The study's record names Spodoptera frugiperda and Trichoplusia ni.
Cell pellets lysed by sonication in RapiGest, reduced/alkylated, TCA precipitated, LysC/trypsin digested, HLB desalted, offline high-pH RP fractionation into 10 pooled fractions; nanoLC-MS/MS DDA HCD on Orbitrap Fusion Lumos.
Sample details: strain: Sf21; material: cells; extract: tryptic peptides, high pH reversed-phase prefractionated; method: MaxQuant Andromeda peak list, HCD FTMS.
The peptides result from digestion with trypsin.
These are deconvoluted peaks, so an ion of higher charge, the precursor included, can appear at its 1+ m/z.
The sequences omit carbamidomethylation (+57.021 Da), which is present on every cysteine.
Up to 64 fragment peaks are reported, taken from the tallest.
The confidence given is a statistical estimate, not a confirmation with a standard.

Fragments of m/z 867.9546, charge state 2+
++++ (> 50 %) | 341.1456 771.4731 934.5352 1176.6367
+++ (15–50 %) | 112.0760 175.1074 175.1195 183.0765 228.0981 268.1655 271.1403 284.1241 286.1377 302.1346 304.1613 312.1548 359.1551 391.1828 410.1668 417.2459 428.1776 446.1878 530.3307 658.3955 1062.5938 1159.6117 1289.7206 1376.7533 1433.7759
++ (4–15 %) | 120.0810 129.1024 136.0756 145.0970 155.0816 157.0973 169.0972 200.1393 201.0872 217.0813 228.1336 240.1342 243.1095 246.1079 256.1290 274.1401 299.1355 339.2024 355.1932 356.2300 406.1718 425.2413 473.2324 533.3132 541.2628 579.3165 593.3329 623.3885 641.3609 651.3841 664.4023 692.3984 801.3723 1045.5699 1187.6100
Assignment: [+42.0106]-SATGSLNQYIQLIER (0.99)
Mods: acetylation on the N-terminus
Chemical formula: C75H123N21O26
Precursor mass error: -0.1 ppm
Share of listed intensity explained: 66%
Taxon: Spodoptera frugiperda
What each peak is: y9 at 1176.64 | y7 at 934.54 | y6 at 771.47 | b4-H2O at 341.15 | b5-H2O at 428.18 | y2 at 304.16 | y1 at 175.12 | y8 at 1062.59 | b3-H2O at 284.12 | b2-H2O at 183.08 | y3 at 417.25 | y12 at 1433.78 | y4 at 530.33 | b3 at 302.13 | y10 at 1289.72 | y11 at 1376.75 | y9-NH3 at 1159.61 | b4 at 359.16 | internal TGS-H2O at 228.10 | b5 at 446.19 | y8-NH3 at 1045.57 | b6-H2O at 541.26 | internal NQ at 243.11 | b2 at 201.09 | y5-NH3 at 641.36 | a3 at 274.14 | internal TGS at 246.11 | b8 at 801.37 | Imm-Y at 136.08 | internal NQY at 406.17 | internal LN at 228.13 | internal LN-CO at 200.14